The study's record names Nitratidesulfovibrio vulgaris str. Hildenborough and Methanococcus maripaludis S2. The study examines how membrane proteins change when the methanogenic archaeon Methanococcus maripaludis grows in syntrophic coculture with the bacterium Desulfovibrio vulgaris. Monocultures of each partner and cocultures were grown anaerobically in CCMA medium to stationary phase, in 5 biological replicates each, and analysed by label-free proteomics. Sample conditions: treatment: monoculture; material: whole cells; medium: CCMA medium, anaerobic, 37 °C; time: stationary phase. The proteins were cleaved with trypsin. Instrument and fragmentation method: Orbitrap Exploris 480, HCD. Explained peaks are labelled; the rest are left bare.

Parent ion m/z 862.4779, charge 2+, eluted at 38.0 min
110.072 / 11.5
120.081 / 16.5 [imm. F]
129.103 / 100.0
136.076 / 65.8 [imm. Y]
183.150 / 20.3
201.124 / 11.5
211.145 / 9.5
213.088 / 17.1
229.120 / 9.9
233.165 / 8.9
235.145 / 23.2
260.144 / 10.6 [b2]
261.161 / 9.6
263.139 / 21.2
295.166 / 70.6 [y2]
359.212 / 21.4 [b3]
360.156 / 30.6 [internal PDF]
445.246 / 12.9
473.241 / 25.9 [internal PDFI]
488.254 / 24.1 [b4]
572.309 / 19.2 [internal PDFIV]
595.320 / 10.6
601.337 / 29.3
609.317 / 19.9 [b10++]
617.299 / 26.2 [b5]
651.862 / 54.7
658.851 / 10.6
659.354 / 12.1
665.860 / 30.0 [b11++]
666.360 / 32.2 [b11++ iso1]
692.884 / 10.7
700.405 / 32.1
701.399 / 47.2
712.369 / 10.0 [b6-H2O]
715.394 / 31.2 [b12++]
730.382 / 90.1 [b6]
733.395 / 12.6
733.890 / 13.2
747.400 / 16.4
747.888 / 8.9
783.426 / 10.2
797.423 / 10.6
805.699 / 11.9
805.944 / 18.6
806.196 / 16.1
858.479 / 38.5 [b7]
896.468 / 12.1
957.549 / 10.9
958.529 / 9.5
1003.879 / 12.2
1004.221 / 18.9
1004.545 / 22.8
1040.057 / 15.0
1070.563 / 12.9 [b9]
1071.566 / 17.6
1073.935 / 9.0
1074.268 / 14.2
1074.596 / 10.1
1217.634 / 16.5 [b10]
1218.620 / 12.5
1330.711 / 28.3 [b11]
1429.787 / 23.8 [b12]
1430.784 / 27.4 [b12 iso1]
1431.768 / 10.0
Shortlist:
  KMVEEIKPDFIVYI: 0.99
Monoisotopic mass: 1722.9266 Da; Mass error: +8.5 ppm; Bonds covered: 10 of 13; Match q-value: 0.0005; From protein: F420-dependent methylenetetrahydromethanopterin dehydrogenase (mtd, Q6M099); Species: Methanococcus maripaludis; Residues whose order the peaks leave open: K1-M2, P8-D9, Y13-I14